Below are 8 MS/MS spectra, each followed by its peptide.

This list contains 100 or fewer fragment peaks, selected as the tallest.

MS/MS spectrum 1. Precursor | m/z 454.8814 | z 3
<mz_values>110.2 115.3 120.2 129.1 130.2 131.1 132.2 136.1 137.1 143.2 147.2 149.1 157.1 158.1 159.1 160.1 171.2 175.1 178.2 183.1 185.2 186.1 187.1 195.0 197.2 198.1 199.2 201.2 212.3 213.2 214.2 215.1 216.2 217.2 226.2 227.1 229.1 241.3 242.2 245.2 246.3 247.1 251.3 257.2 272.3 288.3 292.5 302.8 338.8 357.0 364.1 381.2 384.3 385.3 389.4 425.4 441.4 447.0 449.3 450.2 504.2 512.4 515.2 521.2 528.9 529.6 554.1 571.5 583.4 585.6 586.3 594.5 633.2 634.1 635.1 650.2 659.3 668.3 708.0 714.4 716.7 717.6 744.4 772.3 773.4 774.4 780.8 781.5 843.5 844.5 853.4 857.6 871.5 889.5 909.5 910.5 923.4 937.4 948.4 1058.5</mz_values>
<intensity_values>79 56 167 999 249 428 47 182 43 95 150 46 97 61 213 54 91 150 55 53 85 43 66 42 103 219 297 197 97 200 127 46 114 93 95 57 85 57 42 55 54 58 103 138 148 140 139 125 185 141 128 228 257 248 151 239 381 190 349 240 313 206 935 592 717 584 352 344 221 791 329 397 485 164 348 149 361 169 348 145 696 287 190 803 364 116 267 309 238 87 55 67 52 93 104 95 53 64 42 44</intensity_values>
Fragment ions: 175.1 [y1 +R], 288.3 [y2 +L], 425.4 [y3 +H], 213.2 [y3++], 512.4 [y4 +S], 583.4 [y5 +A], 292.5 [y5++], 714.4 [y6 +M], 843.5 [y7 +E], 504.2 [y8++ +Y], 357.0 [b2 +KC[+125.0477]], 157.1 [y1-H2O], 1058.5 [b8-NH3], 449.3 [precursor-H2O+++], 110.2 [imm(H)], 136.1 [imm(Y)], 844.5 [y7 isotope]
Assignment: KC[+125.0477]YEMASHLR
Posterior probability: 90%
Close rivals: nothing close
Protein's organism: Homo sapiens

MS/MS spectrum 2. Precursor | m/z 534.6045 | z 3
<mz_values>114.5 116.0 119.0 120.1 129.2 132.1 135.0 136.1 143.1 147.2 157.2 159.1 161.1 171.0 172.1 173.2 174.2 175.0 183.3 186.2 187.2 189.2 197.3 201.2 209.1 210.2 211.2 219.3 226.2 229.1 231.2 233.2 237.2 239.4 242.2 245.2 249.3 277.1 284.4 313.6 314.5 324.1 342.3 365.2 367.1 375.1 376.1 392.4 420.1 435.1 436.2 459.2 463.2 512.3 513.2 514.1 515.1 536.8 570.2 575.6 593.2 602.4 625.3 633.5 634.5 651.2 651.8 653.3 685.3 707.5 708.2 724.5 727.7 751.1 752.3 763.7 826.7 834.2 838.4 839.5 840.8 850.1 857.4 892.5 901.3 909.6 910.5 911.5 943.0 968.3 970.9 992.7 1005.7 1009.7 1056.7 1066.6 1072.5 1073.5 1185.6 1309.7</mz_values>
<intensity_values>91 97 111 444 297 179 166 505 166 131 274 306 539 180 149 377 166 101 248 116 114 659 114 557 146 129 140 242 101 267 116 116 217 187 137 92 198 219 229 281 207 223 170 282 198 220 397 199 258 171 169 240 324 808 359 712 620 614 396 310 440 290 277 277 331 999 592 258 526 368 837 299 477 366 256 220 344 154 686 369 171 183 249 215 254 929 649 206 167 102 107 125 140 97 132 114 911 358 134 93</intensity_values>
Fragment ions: 147.2 [y1 +K], 375.1 [y2 +C[+125.0477]], 512.3 [y3 +H], 625.3 [y4 +I], 724.5 [y5 +V], 838.4 [y6 +N], 420.1 [y6++], 909.6 [y7 +A], 1072.5 [y8 +Y], 536.8 [y8++], 1185.6 [y9 +L], 593.2 [y9++], 651.2 [y10++ +D], 707.5 [y11++ +L], 751.1 [y12++ +S], 189.2 [b2 +TS], 129.2 [y1-H2O], 892.5 [y7-NH3], 161.1 [a2], 136.1 [imm(Y)], 513.2 [y3 isotope], 839.5 [y6 isotope], 910.5 [y7 isotope], 1073.5 [y8 isotope]
Assignment: TSLDLYANVIHC[+125.0477]K
Posterior probability: 90%
Close rivals: nothing close
Protein's organism: Homo sapiens

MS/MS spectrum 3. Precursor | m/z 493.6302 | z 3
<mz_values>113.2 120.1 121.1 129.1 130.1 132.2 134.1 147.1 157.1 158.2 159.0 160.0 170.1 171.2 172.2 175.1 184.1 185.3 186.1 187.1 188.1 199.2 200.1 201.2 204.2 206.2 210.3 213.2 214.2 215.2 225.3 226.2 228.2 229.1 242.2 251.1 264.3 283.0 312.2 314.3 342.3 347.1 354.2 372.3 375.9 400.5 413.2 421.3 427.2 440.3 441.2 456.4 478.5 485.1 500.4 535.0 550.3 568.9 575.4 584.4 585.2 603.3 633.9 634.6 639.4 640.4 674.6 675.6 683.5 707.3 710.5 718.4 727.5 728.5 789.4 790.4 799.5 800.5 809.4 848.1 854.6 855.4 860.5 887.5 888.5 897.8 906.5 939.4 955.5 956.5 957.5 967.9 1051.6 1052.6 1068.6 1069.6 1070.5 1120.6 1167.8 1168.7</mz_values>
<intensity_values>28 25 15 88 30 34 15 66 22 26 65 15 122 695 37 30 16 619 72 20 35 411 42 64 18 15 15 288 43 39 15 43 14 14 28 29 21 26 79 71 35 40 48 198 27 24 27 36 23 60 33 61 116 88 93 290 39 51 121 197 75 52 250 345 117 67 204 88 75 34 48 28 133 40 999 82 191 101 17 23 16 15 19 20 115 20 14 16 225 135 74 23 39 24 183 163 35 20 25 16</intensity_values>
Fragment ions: 147.1 [y1 +K], 372.3 [y3 +PQ], 500.4 [y4 +K], 727.5 [y6 +NL], 955.5 [y7 +C[+125.0477]], 478.5 [y7++], 1068.6 [y8 +L], 535.0 [y8++], 1167.8 [y9 +V], 584.4 [y9++], 633.9 [y10++ +V], 683.5 [y11++ +V], 213.2 [b2 +LV], 312.2 [b3 +V], 354.2 [y3-H2O], 710.5 [y6-NH3], 1051.6 [y8-NH3], 185.3 [a2], 129.1 [y1-H2O or y2-H2O++], 728.5 [y6 isotope], 956.5 [y7 isotope], 1052.6 [y8-NH3 isotope], 1168.7 [y9 isotope]
Assignment: LVVVLC[+125.0477]NLKPQK
Posterior probability: 90%
Close rivals: nothing close
Protein's organism: Homo sapiens

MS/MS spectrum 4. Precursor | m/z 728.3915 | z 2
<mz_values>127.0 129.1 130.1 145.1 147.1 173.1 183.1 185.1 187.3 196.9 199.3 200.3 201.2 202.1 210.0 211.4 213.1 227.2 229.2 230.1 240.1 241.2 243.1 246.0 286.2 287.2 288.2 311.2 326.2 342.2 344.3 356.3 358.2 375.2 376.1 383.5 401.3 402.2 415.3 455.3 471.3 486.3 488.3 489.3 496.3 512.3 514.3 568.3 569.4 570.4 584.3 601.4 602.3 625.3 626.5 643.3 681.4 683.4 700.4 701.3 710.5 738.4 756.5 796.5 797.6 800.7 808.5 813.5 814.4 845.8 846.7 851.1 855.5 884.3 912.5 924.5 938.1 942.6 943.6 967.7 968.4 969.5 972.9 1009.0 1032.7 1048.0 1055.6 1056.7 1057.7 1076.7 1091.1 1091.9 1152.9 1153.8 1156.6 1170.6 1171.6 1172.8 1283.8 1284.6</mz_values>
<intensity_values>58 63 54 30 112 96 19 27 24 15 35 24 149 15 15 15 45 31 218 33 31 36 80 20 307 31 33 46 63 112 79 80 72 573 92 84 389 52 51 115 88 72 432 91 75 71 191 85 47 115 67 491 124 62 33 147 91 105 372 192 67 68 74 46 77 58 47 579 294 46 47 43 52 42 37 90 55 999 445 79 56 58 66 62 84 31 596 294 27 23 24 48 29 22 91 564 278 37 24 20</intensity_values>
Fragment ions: 147.1 [y1 +K], 375.2 [y2 +C[+125.0477]], 488.3 [y3 +L], 601.4 [y4 +L], 700.4 [y5 +V], 813.5 [y6 +L], 942.6 [y7 +E], 1055.6 [y8 +L], 1170.6 [y9 +D], 1283.8 [y10 +L], 173.1 [b2 +GD], 286.2 [b3 +L], 401.3 [b4 +D], 514.3 [b5 +L], 643.3 [b6 +E], 756.5 [b7 +L], 855.5 [b8 +V], 129.1 [y1-H2O], 358.2 [y2-NH3], 471.3 [y3-NH3], 584.3 [y4-NH3], 683.4 [y5-NH3], 796.5 [y6-NH3], 924.5 [y7-H2O], 496.3 [b5-H2O], 625.3 [b6-H2O], 738.4 [b7-H2O], 145.1 [a2], 486.3 [a5], 376.1 [y2 isotope], 402.2 [b4 isotope], 489.3 [y3 isotope], 602.3 [y4 isotope], 626.5 [b6-H2O isotope], 701.3 [y5 isotope], 814.4 [y6 isotope], 943.6 [y7 isotope], 1056.7 [y8 isotope], 1171.6 [y9 isotope]
Assignment: GDLDLELVLLC[+125.0477]K
Posterior probability: 90%
Close rivals: nothing close
Protein's organism: Homo sapiens

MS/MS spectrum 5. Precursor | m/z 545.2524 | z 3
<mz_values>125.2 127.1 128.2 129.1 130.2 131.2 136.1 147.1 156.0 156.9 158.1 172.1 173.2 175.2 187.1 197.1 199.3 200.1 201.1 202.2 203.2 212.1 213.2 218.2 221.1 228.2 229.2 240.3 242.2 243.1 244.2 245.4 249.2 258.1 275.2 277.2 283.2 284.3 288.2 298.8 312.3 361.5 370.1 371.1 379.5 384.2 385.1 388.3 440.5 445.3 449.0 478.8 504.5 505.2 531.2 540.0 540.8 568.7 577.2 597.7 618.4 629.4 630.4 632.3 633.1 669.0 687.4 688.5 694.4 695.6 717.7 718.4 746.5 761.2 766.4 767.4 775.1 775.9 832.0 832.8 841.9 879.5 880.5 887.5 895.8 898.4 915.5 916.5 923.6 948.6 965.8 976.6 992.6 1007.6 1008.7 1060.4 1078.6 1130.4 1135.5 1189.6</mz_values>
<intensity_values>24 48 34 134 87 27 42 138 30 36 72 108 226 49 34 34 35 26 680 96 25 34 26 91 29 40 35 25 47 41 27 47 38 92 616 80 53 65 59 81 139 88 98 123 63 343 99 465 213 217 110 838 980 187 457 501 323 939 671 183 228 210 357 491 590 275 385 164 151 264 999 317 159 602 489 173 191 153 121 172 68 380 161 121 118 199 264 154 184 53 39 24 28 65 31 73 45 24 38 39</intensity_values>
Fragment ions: 175.2 [y1 +R], 531.2 [y3 +C[+125.0477]Q], 694.4 [y4 +Y], 923.6 [y6 +QT], 1060.4 [y7 +H], 1189.6 [y8 +E], 669.0 [y9++ +F], 717.7 [y10++ +P], 478.8 [y10+++], 761.2 [y11++ +S], 201.1 [b2 +IS], 445.3 [b4 +PF], 158.1 [y1-NH3], 173.2 [a2], 136.1 [imm(Y)]
Assignment: ISPFEHQTYC[+125.0477]QR
Posterior probability: 90%
Close rivals: nothing close

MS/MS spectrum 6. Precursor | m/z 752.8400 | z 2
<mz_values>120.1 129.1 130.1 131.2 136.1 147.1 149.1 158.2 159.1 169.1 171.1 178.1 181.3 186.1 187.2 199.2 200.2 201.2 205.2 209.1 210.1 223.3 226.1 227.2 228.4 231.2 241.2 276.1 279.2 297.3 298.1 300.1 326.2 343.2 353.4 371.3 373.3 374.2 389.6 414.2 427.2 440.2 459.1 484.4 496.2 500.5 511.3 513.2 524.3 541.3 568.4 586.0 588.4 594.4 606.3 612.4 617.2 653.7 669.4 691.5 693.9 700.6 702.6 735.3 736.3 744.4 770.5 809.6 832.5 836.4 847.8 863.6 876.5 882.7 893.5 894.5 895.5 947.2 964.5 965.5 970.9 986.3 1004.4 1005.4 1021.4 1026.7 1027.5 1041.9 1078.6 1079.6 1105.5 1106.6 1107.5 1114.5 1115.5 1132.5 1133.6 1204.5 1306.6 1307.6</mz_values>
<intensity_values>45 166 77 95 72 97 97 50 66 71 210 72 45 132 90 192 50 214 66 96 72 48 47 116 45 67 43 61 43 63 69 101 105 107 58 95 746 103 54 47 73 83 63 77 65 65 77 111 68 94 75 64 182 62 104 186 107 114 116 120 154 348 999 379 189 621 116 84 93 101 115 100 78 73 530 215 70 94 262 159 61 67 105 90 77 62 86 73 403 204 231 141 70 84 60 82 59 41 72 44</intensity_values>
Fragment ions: 147.1 [y1 +K], 276.1 [y2 +E], 373.3 [y3 +P], 588.4 [y5 +SQ], 735.3 [y6 +F], 836.4 [y7 +T], 893.5 [y8 +G], 964.5 [y9 +A], 1078.6 [y10 +N], 1306.6 [y11 +C[+125.0477]], 702.6 [y12++ +P], 199.2 [b2 +TP], 427.2 [b3 +C[+125.0477]], 541.3 [b4 +N], 612.4 [b5 +A], 669.4 [b6 +G], 1004.4 [b9 +TFS], 1132.5 [b10 +Q], 129.1 [y1-H2O], 484.4 [y4-NH3], 876.5 [y8-NH3], 524.3 [b4-NH3], 594.4 [b5-H2O], 1114.5 [b10-H2O], 171.1 [a2], 513.2 [a4], 120.1 [imm(F)], 374.2 [y3 isotope], 736.3 [y6 isotope], 894.5 [y8 isotope], 965.5 [y9 isotope], 1079.6 [y10 isotope], 1133.6 [b10 isotope], 1307.6 [y11 isotope]
Assignment: TPC[+125.0477]NAGTFSQPEK
Posterior probability: 90%
Close rivals: nothing close
Protein's organism: Homo sapiens

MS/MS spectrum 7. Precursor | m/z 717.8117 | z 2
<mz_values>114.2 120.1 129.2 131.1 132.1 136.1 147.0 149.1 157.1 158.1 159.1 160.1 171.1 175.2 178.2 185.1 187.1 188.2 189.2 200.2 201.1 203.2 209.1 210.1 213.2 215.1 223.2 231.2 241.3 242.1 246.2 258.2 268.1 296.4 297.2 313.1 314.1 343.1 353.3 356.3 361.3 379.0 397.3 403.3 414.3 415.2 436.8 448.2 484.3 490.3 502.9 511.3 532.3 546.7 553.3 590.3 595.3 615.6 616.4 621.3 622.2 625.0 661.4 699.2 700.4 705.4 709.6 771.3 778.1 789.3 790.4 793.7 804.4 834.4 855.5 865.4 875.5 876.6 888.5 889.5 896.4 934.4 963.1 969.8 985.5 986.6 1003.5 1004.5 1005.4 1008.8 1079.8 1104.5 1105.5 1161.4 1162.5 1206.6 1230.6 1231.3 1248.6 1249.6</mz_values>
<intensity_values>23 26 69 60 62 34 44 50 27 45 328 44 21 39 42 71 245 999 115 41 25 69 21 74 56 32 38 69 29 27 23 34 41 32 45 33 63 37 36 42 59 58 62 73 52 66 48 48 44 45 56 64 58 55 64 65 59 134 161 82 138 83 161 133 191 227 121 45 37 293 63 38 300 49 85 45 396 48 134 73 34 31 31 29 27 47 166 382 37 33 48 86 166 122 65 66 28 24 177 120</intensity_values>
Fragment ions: 175.2 [y1 +R], 403.3 [y2 +C[+125.0477]], 532.3 [y3 +E], 661.4 [y4 +E], 789.3 [y5 +Q], 888.5 [y6 +V], 1003.5 [y7 +D], 1104.5 [y8 +T], 1161.4 [y9 +G], 1248.6 [y10 +S], 625.0 [y10++], 187.1 [b2 +SV], 158.1 [y1-NH3], 771.3 [y5-H2O], 985.5 [y7-H2O], 1230.6 [y10-H2O], 414.3 [b5-H2O], 159.1 [a2], 246.2 [a3], 875.5 [a9], 1004.5 [a10], 709.6 [precursor-NH3++], 790.4 [y5 isotope], 889.5 [y6 isotope], 1162.5 [y9 isotope], 1249.6 [y10 isotope]
Assignment: SVSGTDVQEEC[+125.0477]R
Posterior probability: 90%
Close rivals: nothing close
Protein's organism: Homo sapiens

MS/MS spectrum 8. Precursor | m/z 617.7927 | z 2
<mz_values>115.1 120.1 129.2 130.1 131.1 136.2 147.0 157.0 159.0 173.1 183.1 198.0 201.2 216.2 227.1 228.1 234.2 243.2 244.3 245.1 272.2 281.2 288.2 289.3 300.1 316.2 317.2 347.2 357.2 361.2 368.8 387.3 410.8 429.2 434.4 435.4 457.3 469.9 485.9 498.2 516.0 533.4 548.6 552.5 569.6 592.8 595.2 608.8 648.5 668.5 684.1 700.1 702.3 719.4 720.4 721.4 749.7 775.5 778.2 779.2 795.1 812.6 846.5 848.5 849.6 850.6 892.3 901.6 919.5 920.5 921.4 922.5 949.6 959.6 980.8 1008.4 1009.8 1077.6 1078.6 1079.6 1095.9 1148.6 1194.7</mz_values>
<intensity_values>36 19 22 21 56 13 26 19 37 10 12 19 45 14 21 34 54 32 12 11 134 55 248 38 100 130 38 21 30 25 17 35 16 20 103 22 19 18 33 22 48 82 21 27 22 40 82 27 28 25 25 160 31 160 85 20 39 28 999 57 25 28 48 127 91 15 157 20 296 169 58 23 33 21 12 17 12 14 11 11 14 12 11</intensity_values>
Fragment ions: 147.0 [y1 +K], 234.2 [y2 +S], 347.2 [y3 +L], 434.4 [y4 +S], 533.4 [y5 +V], 719.4 [y6 +W], 848.5 [y7 +E], 919.5 [y8 +A], 316.2 [b2 +SC[+125.0477]], 387.3 [b3 +A], 702.3 [b5 +EW], 129.2 [y1-H2O], 498.2 [b4-H2O], 288.2 [a2], 608.8 [precursor-H2O++], 159.0 [imm(W)], 435.4 [y4 isotope], 720.4 [y6 isotope], 920.5 [y8 isotope]
Assignment: SC[+125.0477]AEWVSLSK
Posterior probability: 90%
Close rivals: nothing close
Protein's organism: Homo sapiens

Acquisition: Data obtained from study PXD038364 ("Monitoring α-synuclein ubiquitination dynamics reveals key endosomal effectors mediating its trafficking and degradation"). Species sampled: Homo sapiens. Digestion protease: trypsin. MS2 resolution: low (0.5 m/z tolerance).